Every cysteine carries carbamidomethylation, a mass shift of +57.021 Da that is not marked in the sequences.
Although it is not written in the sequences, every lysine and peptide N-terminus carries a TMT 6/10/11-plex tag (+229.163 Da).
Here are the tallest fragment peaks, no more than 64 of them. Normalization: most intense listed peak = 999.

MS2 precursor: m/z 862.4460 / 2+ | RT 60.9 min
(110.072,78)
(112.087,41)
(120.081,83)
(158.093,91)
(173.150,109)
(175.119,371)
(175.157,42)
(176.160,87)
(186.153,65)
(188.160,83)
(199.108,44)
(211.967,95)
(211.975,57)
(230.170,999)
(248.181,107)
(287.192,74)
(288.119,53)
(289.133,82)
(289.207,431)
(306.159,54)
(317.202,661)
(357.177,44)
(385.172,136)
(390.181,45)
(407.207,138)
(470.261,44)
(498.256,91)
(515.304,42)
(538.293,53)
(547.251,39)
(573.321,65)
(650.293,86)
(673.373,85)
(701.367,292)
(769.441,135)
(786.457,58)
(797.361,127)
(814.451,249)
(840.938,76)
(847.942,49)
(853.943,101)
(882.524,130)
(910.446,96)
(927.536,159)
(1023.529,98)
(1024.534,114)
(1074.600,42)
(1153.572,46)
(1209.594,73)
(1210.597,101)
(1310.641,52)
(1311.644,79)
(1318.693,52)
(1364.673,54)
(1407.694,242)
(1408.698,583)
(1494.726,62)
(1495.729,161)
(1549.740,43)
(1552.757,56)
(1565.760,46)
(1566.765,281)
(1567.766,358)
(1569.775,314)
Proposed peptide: SPTGEIIFGGETMR - 99%
Mods: only the fixed ones
Theoretical neutral mass: 1722.8814 Da
Cleavages seen: 10 of 13
Precursor neutral mass: 1722.877 Da
Peak identities:
(110.072,78) "?"
(112.087,41) "immonium R-NH3"
(120.081,83) "immonium F"
(158.093,91) "y1-NH3"
(173.150,109) "?"
(175.119,371) "y1"
(175.157,42) "?"
(176.160,87) "?"
(186.153,65) "?"
(188.160,83) "?"
(199.108,44) "PT internal"
(211.967,95) "?"
(211.975,57) "?"
(230.170,999) "intact tag"
(248.181,107) "?"
(287.192,74) "?"
(288.119,53) "TGE internal"
(289.133,82) "y2-NH3"
(289.207,431) "a1"
(306.159,54) "y2"
(317.202,661) "b1"
(357.177,44) "?"
(385.172,136) "PTGE internal"
(390.181,45) "y3-NH3"
(407.207,138) "y3"
(470.261,44) "?"
(498.256,91) "PTGEI internal"
(515.304,42) "b3"
(538.293,53) "?"
(547.251,39) "?"
(573.321,65) "?"
(650.293,86) "y6"
(673.373,85) "a5"
(701.367,292) "b5"
(769.441,135) "?"
(786.457,58) "a6"
(797.361,127) "y7"
(814.451,249) "b6"
(840.938,76) "?"
(847.942,49) "?"
(853.943,101) "?"
(882.524,130) "?"
(910.446,96) "y8"
(927.536,159) "b7"
(1023.529,98) "y9"
(1024.534,114) "y9 iso1"
(1074.600,42) "b8"
(1153.572,46) "?"
(1209.594,73) "y11"
(1210.597,101) "y11 iso1"
(1310.641,52) "y12"
(1311.644,79) "y12 iso1"
(1318.693,52) "?"
(1364.673,54) "?"
(1407.694,242) "y13"
(1408.698,583) "?"
(1494.726,62) "?"
(1495.729,161) "?"
(1549.740,43) "?"
(1552.757,56) "?"
(1565.760,46) "?"
(1566.765,281) "?"
(1567.766,358) "?"
(1569.775,314) "?"

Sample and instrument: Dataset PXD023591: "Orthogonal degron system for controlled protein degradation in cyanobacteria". Species sampled: Synechococcus elongatus PCC 7942 = FACHB-805. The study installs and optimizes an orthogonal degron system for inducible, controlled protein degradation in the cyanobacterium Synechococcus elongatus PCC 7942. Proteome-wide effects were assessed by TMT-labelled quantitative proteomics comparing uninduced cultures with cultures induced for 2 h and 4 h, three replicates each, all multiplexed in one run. Sample conditions: strain: PCC 7942; method: TMT labelling, nanoLC-MS/MS Q Exactive HF-X, HCD DDA; mixed conditions: uninduced, 2 h induced, 4 h induced degron system (3 replicates each). The enzyme used for digestion was trypsin.